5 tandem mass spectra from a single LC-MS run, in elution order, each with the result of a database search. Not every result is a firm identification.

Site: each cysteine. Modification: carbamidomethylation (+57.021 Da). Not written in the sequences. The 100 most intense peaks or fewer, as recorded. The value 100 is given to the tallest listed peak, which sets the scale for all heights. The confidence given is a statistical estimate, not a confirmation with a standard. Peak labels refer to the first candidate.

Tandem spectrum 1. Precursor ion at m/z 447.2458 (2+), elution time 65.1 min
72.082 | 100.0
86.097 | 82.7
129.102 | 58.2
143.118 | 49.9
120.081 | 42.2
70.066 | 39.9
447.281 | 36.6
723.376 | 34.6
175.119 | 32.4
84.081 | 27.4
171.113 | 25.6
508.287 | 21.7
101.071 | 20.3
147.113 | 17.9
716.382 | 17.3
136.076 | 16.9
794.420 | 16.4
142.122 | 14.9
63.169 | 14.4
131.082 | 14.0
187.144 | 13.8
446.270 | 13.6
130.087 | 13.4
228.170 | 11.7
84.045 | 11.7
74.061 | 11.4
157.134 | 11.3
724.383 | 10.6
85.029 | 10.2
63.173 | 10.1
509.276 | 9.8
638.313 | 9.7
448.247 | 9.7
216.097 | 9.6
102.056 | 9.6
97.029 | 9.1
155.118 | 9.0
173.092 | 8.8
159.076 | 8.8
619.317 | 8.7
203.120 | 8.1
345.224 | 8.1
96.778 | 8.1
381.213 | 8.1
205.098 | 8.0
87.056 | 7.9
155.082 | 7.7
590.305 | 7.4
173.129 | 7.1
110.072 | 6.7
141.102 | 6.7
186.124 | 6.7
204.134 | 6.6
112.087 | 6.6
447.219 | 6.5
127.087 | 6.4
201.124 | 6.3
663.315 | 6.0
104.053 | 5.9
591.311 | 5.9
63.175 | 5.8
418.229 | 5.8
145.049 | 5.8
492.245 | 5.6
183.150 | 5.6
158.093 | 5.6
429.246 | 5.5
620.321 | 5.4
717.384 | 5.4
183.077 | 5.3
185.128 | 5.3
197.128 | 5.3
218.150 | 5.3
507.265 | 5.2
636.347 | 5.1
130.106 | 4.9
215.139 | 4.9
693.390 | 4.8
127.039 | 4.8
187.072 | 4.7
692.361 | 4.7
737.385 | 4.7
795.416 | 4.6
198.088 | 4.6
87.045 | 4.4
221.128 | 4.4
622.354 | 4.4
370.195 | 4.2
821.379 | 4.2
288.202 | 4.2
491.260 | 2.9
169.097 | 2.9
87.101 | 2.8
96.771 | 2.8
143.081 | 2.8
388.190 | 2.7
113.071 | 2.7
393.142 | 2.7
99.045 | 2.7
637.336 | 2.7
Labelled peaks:
m/z 175.119: y1
m/z 288.202: y2
m/z 345.224: y3
m/z 508.287: y4
m/z 636.347: y5
m/z 723.376: y6
m/z 794.420: y7
m/z 171.113: b2
m/z 158.093: y1-NH3
m/z 491.260: y4-NH3
m/z 619.317: y5-NH3
m/z 143.118: a2
m/z 72.082: V immonium
m/z 84.045: Q-NH3 immonium
m/z 86.097: L/I immonium
m/z 101.071: Q immonium
m/z 112.087: R-NH3 immonium
m/z 136.076: Y immonium
m/z 87.101: L/I immonium iso1
m/z 620.321: y5-NH3 iso1
m/z 724.383: y6 iso1
m/z 795.416: y7 iso1
Leading candidate: VASQYGIR
Estimated confidence: 99%
Mods: none
Precursor mass error: +0.4 ppm
Bond coverage: 7 of 7
Measured neutral mass: 892.477 Da

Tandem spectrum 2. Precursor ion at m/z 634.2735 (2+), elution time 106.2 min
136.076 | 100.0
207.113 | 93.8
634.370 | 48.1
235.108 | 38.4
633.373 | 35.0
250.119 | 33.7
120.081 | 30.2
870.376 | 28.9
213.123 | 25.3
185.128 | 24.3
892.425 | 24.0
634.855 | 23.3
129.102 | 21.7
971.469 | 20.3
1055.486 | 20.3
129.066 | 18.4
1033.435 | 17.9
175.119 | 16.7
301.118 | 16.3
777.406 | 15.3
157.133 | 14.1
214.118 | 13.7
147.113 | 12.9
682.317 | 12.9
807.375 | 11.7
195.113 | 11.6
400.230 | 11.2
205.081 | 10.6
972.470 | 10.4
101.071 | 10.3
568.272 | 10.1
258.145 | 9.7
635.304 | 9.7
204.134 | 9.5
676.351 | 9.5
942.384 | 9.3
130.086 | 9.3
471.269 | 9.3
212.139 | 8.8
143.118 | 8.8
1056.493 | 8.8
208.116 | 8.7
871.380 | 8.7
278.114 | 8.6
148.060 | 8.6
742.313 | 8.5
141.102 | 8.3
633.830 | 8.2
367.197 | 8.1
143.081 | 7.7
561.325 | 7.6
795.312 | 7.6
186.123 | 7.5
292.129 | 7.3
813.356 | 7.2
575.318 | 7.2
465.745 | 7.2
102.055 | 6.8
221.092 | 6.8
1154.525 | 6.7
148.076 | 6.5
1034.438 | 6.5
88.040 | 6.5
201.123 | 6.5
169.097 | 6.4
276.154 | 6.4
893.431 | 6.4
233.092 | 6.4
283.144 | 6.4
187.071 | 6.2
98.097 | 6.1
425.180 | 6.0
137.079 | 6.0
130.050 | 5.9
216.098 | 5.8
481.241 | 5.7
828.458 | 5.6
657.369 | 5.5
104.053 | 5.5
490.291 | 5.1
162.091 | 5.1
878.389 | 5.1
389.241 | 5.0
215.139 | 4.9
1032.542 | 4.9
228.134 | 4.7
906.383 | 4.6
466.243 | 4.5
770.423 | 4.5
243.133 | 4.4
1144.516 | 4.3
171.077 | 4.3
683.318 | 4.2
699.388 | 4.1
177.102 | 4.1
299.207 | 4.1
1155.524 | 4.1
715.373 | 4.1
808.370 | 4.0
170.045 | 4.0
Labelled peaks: no ion series assigned
Leading candidate: unknown
Measured neutral mass: 1266.532 Da

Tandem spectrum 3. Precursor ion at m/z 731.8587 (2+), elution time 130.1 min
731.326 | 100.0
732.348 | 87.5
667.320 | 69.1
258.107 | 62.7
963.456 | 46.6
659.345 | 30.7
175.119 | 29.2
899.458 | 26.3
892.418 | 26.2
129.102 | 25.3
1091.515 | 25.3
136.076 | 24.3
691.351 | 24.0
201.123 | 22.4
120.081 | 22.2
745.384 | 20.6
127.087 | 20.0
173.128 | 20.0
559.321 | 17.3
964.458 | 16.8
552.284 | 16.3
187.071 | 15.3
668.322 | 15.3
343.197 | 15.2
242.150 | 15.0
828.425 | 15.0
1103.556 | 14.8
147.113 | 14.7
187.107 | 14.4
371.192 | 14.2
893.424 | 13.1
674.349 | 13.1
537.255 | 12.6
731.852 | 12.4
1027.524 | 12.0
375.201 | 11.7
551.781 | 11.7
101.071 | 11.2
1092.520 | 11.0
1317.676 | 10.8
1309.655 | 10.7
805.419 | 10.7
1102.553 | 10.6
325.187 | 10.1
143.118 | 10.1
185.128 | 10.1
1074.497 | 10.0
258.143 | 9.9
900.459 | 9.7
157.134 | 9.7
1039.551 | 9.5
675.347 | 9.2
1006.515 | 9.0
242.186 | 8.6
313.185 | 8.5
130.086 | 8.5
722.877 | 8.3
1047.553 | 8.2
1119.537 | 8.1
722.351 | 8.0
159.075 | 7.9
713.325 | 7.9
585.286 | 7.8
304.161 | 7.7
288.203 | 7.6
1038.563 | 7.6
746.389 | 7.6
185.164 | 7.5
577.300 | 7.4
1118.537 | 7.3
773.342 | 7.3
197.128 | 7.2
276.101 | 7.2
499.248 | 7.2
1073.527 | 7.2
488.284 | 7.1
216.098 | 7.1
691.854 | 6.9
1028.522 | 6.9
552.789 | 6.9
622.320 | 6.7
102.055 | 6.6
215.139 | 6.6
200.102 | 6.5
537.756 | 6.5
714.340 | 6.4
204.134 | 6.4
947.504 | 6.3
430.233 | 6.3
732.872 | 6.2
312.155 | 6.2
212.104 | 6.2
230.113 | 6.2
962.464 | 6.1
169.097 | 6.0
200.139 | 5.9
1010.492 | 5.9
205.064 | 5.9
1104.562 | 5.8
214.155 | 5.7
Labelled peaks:
m/z 175.119: y1
m/z 304.161: y2
m/z 375.201: y3
m/z 488.284: y4
m/z 559.321: y5
m/z 674.349: y6
m/z 745.384: y7
m/z 892.418: y8
m/z 963.456: y9
m/z 1091.515: y10
m/z 187.071: b2
m/z 258.107: b3
m/z 371.192: b4
m/z 499.248: b5
m/z 828.425: y8-CH4SO
m/z 899.458: y9-CH4SO
m/z 1074.497: y10-NH3
m/z 537.255: y10-H2O²⁺
m/z 552.284: b6-H2O
m/z 159.075: a2
m/z 230.113: a3
m/z 343.197: a4
m/z 722.351: p-H2O²⁺
m/z 313.185: int(ALQ)
m/z 101.071: Q immonium
m/z 102.055: E immonium
m/z 537.756: y10-H2O²⁺ iso1
m/z 675.347: y6 iso1
m/z 746.389: y7 iso1
m/z 893.424: y8 iso1
m/z 900.459: y9-CH4SO iso1
m/z 964.458: y9 iso1
m/z 1092.520: y10 iso1
Leading candidate: ADALQAM(ox)ADALAER via the M+1 peak
Estimated confidence: 99%
Mods: oxidation on M7
Bond coverage: 12 of 13
Measured neutral mass: 1461.703 Da (M+1 peak)

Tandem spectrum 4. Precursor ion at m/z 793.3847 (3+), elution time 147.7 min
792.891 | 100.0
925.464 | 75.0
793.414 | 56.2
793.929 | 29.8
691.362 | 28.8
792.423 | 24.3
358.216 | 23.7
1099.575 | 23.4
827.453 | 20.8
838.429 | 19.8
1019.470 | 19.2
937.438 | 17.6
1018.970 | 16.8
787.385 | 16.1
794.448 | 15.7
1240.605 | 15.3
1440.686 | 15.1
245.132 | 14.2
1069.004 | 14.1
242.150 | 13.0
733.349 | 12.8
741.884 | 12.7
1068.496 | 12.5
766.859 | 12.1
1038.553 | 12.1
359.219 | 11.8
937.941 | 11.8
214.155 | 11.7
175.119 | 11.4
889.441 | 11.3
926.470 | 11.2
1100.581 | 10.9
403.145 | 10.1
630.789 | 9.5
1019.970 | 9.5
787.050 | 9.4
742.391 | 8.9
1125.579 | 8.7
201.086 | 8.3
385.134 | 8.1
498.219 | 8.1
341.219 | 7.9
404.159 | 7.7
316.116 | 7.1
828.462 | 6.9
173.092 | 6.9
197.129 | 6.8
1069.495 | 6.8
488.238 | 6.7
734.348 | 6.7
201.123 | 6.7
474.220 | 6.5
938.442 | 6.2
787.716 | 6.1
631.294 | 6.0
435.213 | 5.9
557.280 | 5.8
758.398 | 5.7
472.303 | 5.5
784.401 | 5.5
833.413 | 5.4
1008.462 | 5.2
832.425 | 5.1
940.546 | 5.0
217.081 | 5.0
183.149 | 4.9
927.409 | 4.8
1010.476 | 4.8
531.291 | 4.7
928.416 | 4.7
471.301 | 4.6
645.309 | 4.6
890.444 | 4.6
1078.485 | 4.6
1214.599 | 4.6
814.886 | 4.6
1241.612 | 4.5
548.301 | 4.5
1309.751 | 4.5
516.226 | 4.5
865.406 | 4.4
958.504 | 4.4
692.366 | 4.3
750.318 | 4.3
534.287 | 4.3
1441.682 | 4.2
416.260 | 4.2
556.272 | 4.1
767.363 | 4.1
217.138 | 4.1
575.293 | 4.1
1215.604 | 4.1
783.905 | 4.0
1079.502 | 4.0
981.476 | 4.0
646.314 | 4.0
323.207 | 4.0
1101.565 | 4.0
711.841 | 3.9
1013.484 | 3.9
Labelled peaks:
m/z 175.119: y1
m/z 416.260: y3
m/z 531.291: y4
m/z 733.349: y6
m/z 832.425: y7
m/z 889.441: y8
m/z 1099.575: y10
m/z 1214.599: y11
m/z 814.886: y15²⁺
m/z 865.406: y16²⁺
m/z 937.438: y18²⁺
m/z 1018.970: y19²⁺
m/z 1068.496: y20²⁺
m/z 242.150: b2
m/z 341.219: b3
m/z 323.207: b3-H2O
m/z 630.789: b12-H2O²⁺
m/z 214.155: a2
m/z 787.050: p-H2O³⁺
m/z 787.385: p-NH3³⁺
m/z 631.294: b12-H2O²⁺ iso1
m/z 734.348: y6 iso1
m/z 787.716: p-NH3³⁺ iso1
m/z 890.444: y8 iso1
m/z 937.941: y18²⁺ iso1
m/z 938.442: y18²⁺ iso2
m/z 1019.470: y19²⁺ iso1
m/z 1019.970: y19²⁺ iso2
m/z 1069.004: y20²⁺ iso1
m/z 1100.581: y10 iso1
m/z 1215.604: y11 iso1
Leading candidate: QLVYGSTGYGHDPLGVSDDLQR via the M+1 peak
Estimated confidence: 99%
Mods: none
Bond coverage: 13 of 21
Measured neutral mass: 2377.132 Da (M+1 peak)

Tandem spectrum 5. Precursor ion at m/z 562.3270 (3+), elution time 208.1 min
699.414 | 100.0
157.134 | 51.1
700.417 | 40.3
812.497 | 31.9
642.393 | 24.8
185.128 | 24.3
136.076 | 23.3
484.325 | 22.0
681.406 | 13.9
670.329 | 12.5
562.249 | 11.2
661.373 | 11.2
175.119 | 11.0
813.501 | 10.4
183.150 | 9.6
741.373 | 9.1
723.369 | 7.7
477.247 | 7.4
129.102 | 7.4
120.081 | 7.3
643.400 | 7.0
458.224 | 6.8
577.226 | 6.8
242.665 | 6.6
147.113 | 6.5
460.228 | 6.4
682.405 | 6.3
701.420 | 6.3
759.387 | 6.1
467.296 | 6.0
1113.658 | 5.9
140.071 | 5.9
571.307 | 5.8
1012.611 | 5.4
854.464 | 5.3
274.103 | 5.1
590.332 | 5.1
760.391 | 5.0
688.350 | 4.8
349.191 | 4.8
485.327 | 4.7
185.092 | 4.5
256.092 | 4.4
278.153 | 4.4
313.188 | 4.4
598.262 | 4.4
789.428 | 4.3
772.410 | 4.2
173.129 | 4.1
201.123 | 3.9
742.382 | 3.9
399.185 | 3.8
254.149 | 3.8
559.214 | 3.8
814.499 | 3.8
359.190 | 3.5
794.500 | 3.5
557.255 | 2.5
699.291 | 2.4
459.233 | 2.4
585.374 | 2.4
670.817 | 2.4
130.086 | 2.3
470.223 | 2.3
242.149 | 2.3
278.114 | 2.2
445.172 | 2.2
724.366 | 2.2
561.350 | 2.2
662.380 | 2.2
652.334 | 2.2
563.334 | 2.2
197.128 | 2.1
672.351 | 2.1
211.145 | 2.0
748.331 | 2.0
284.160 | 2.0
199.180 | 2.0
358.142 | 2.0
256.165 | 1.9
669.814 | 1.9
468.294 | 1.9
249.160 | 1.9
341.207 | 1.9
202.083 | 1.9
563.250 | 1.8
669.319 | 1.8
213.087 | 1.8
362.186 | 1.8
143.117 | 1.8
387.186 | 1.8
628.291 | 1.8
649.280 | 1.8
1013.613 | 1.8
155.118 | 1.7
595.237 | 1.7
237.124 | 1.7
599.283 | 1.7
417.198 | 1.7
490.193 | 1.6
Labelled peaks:
m/z 175.119: y1
m/z 484.325: y4
m/z 242.665: y4²⁺
m/z 585.374: y5
m/z 642.393: y6
m/z 699.414: y7
m/z 812.497: y8
m/z 1012.611: y10
m/z 1113.658: y11
m/z 185.128: b2
m/z 256.165: b3
m/z 458.224: b5
m/z 571.307: b6
m/z 672.351: b7
m/z 759.387: b8
m/z 467.296: y4-NH3
m/z 313.188: y6-NH3²⁺
m/z 681.406: y7-H2O
m/z 341.207: y7-H2O²⁺
m/z 741.373: b8-H2O
m/z 854.464: b9-H2O
m/z 157.134: a2
m/z 173.129: int(SL-CO)
m/z 183.150: int(PL-CO)
m/z 201.123: int(SL)
m/z 211.145: int(PL)
m/z 256.092: int(ASD-H2O)
m/z 274.103: int(ASD)
m/z 387.186: int(IASD)
m/z 417.198: int(SDIT)
m/z 485.327: y4 iso1
m/z 643.400: y6 iso1
m/z 682.405: y7-H2O iso1
m/z 700.417: y7 iso1
m/z 701.420: y7 iso2
m/z 742.382: b8-H2O iso1
m/z 760.391: b8 iso1
m/z 813.501: y8 iso1
m/z 814.499: y8 iso2
m/z 1013.613: y10 iso1
Leading candidate: AIASDITSLIGGTPLVR via the M+1 peak
Estimated confidence: 99%
Mods: none
Bond coverage: 12 of 16
Measured neutral mass: 1683.959 Da (M+1 peak)

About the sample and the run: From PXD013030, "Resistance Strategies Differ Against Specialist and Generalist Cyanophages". Experimental condition: organism: Synechococcus; treatment: cyanophage infection. The digesting enzyme was trypsin. Instrument: Q Exactive, HCD.